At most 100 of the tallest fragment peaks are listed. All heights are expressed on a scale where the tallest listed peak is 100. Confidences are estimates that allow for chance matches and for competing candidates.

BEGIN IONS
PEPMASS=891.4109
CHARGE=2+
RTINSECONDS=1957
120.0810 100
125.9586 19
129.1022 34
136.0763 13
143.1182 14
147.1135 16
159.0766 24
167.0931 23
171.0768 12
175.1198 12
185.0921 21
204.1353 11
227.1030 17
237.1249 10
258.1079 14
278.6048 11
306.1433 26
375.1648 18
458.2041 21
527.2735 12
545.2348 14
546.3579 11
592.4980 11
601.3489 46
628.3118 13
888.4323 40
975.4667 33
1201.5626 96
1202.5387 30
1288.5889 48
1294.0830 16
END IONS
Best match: TGFSTSPESPYTH[Carbamidomethyl]WK, 75%; alternatively anything else, 25%
Observed mass: 1780.807 Da
Ions assigned: imm F 120.0810, y(1)-H2O 129.1022, imm Y 136.0763, y(1) 147.1135, b(2) 159.0766, int. SP 185.0921, int. PE 227.1030, b(3) 306.1433, b(4)-H2O 375.1648, y(3) 527.2735, y(4) 628.3118, y(6) 888.4323, y(7) 975.4667, y(9) 1201.5626, y(10) 1288.5889

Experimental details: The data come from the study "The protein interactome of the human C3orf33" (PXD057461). This one is from Homo sapiens. Sample conditions: strain: U2OS; material: cells; genotype: stable expression of 3xFlag-tagged C3orf33; treatment: anti-Flag affinity purification; medium: DMEM high glucose with 10% FBS; extract: anti-Flag bead eluate (3xFlag peptide competition). Proteolytic enzyme: trypsin. Analysis was carried out on Q Exactive.